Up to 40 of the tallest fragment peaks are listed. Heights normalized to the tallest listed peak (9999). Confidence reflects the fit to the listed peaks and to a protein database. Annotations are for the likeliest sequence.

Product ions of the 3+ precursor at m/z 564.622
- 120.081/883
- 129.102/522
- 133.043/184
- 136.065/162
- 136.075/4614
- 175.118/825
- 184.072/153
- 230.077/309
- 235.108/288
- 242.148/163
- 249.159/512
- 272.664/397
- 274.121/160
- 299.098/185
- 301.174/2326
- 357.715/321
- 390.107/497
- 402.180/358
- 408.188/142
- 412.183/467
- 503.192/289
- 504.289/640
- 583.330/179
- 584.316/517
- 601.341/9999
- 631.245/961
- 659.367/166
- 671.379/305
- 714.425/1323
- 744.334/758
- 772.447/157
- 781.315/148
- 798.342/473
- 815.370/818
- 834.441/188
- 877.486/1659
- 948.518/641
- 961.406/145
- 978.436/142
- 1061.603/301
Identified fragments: y1 +R at 175.118 | y3 +SK(+114.04) at 504.289 | y4 +P at 601.341 | y4^2 at 301.174 | y5 +L at 714.425 | y5^2 at 357.715 | y6 +Y at 877.486 | y7 +A at 948.518 | y8 +L at 1061.603 | b2 +ND at 230.077 | b3 +C(+57.02) at 390.107 | b4 +L at 503.192 | b5 +Q at 631.245 | b6 +L at 744.334 | b7 +A at 815.370 | b8 +Y at 978.436 | y4-18 at 583.330 | y4-17 at 584.316 | b7-17 at 798.342 | b8-17 at 961.406 | internal AY at 235.108 | internal LQ at 242.148 | internal C(+57.02)L at 274.121 | internal C(+57.02)LQ at 402.180 | immonium C(cam) at 133.043 | immonium Y at 136.075
Candidate: NDC(+57.02)LQLAYLPSK(+114.04)R (prob. 0.99)
Modifications: carbamidomethylation on C3 and a diglycine remnant of ubiquitin on K12
Calculated monoisotopic mass: 1690.8461 Da
Matched intensity: 87%
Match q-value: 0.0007
Observed mass: 1690.844 Da
Termini: one end was not made by the enzyme

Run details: Organism of origin: Mus musculus. Sample conditions: material: macrophages; treatment: vehicle (PBS); extract: K-ε-GG ubiquitin remnant peptide enrichment. The digestion used trypsin. Spectra were recorded on Q Exactive using HCD fragmentation.